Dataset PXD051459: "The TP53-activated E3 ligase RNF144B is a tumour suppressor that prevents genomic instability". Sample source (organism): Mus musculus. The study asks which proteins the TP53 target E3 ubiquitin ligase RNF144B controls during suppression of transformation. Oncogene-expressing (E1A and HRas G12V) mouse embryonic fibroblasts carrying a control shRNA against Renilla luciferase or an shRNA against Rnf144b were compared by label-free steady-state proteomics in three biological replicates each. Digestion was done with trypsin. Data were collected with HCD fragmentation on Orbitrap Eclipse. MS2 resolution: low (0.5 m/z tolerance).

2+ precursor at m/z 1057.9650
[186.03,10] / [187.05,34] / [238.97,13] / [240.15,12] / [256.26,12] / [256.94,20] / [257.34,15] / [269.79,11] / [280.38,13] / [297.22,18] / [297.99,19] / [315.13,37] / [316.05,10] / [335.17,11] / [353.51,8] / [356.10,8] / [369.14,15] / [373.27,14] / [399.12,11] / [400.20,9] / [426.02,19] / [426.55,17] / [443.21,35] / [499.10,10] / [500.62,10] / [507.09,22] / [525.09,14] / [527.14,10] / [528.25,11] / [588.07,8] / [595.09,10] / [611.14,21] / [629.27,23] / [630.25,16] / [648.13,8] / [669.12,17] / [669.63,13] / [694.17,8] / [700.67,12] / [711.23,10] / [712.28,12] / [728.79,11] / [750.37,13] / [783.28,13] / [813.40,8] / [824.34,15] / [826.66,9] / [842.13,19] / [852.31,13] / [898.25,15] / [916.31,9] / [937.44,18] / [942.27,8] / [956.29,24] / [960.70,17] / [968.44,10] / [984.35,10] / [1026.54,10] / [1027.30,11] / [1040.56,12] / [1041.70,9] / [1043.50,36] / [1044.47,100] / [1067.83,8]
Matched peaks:
m/z 1044.47: a11+
m/z 315.13: b3+
m/z 1043.50: y8+
m/z 443.21: b4+
m/z 187.05: b2+
m/z 629.27: b6+
m/z 297.22: b3-H2O+
m/z 669.12: y5+
m/z 824.34: b8-NH3+
m/z 783.28: y6+
m/z 335.17: y2+
m/z 711.23: b7-NH3+
m/z 968.44: b10-NH3+
m/z 813.40: a8+
Call: SVQQGEVLGSSPYNSSC(cam)C(cam)R
How sure: 99%
PTMs: carbamidomethylation on C17 and carbamidomethylation on C18
Formula: C84H135N27O33S2
Calculated mass: 2113.9157 Da
Matched intensity: 36%
Backbone bonds with an ion: 8 of 18
From protein: Proline-, glutamic acid- and leucine-rich protein 1 (Pelp1, Q9DBD5)
Residues: 559-577